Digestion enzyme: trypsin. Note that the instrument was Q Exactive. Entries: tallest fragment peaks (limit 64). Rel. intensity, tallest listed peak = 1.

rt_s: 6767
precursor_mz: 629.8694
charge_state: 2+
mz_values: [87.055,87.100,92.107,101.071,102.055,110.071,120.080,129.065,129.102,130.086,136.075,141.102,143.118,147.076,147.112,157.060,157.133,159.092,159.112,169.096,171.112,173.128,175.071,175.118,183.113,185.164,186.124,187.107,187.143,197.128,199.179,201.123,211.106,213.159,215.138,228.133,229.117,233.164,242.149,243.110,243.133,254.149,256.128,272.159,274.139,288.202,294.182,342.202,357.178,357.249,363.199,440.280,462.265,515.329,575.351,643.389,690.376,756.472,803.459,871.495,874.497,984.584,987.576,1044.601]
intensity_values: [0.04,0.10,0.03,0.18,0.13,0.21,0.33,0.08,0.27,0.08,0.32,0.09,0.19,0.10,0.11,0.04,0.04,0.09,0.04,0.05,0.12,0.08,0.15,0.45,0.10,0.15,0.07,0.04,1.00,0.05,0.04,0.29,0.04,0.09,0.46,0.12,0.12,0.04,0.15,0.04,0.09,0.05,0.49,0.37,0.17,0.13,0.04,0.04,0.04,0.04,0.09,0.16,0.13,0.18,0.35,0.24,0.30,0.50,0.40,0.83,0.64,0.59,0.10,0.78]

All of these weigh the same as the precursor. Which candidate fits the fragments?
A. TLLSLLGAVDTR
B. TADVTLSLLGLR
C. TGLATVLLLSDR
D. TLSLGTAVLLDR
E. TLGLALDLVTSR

E (TLGLALDLVTSR). Compare the matched b and y ions: 3 for A, 2 for B, 3 for C, 3 for D and 11 for E.

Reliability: 0.99
Explained peaks: 175.118 -> y_1; 363.199 -> y_3; 462.265 -> y_4; 575.351 -> y_5; 690.376 -> y_6; 803.459 -> y_7; 874.497 -> y_8; 987.576 -> y_9; 1044.601 -> y_10; 215.138 -> b_2; 272.159 -> b_3; 197.128 -> b_2-18; 254.149 -> b_3-18; 187.143 -> a_2; 143.118 -> int(LG-28); 171.112 -> int(LG); 173.128 -> int(VT-28); 183.113 -> int(VT-18); 185.164 -> int(LV-28); 201.123 -> int(VT); 213.159 -> int(LV); 229.117 -> int(LD); 242.149 -> int(GLA); 342.202 -> int(LDL)